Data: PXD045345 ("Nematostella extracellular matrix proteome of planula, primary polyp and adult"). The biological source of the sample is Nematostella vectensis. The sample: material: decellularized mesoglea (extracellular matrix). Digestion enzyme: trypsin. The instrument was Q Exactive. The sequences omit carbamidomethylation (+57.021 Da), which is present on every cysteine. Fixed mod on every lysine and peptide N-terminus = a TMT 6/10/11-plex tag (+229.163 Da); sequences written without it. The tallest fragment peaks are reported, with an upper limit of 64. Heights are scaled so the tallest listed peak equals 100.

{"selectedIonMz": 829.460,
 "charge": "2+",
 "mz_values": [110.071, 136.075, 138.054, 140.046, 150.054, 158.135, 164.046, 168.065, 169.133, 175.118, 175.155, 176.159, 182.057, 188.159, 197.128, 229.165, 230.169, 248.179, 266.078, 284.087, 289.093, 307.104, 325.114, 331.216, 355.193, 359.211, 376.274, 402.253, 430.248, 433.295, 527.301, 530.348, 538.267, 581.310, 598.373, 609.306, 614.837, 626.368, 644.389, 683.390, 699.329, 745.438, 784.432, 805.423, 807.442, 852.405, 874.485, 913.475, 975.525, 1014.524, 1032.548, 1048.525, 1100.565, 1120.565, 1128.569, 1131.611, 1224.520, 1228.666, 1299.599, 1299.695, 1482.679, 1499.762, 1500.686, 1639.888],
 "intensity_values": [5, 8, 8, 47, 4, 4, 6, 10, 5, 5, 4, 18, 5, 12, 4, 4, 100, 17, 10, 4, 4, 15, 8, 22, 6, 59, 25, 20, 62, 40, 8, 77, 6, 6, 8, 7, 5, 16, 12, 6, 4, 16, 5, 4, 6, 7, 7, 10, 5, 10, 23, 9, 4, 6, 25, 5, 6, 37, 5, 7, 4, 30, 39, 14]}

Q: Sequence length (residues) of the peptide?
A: 12 residues long.

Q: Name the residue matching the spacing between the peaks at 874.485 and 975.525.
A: Subtraction gives 101.040, which matches the residue mass of threonine (T) (101.048).

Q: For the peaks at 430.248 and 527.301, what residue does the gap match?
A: The residue mass of proline (P) is 97.053, which matches the gap of 97.053.

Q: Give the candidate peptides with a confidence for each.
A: EAPVGTETNPGK (0.99)

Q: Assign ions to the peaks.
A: tag ion 230.169, y3+ 530.348, b2+ 430.248, b1+ 359.211, y2+ 433.295, y10+ 1228.666, y1+ 376.274, b9+ 1128.569, y8+ 1032.548, a1+ 331.216, a2+ 402.253, b4+ 626.368, y5+ 745.438, y4+ 644.389, b7+ 913.475, b8+ 1014.524, b3+ 527.301, a4+ 598.373, y11+ 1299.695, y6+ 874.485, int. PVGT 355.193, b5+ 683.390, b6+ 784.432, y9+ 1131.611, y7+ 975.525, y10++ 614.837, int. PV-CO 169.133, int. PV 197.128

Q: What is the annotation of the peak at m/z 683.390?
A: The ion b5+ gives the peak at m/z 683.390; it corresponds to the first 5 residues (EAPVG), charge 1+.

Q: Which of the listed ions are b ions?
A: b1, b2, b3, b4, b5, b6, b7, b8 and b9.

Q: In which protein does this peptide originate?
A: Fibrinogen C-terminal domain-containing protein (NEMVEDRAFT_v1g248548, A7T1U4), residues 121 to 132 (not unique: other genes encoding it, 1).